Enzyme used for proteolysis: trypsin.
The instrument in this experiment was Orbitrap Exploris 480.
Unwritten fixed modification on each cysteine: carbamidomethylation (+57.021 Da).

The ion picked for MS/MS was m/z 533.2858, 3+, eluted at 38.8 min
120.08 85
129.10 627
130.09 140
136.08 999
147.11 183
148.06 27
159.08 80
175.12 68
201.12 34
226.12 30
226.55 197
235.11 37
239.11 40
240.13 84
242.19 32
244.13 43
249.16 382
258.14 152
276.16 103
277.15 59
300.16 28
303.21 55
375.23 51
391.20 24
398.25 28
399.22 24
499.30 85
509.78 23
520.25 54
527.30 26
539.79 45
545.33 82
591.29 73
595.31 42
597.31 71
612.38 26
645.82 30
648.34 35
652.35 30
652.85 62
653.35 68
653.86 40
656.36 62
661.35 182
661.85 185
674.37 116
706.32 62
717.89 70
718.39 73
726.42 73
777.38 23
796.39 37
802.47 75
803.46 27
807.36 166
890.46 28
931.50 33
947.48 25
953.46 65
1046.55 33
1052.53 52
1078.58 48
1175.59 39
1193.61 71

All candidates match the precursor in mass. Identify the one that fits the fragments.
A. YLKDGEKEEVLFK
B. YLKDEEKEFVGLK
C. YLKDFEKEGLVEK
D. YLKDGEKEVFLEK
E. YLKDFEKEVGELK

Candidate C.

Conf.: 0.99
Annotation:
120.08,imm. F
129.10,y1-H2O
130.09,y1-NH3
136.08,imm. Y
147.11,y1
242.19,int(LK)
244.13,int(KD)
249.16,a2
258.14,y2-H2O
276.16,y2
277.15,b2
300.16,int(EGL)
375.23,y3
391.20,int(KDF)
399.22,int(EGLV)
539.79,y9++
545.33,y5
597.31,y10++
652.35,y11-H2O++
652.85,b11-H2O++
653.35,b11-H2O++ 13C
656.36,y6-H2O
661.35,y11++
661.85,b11++
674.37,y6
717.89,y12++
718.39,y12++ 13C
796.39,b6
802.47,y7
931.50,y8
1078.58,y9
1175.59,y10-H2O
1193.61,y10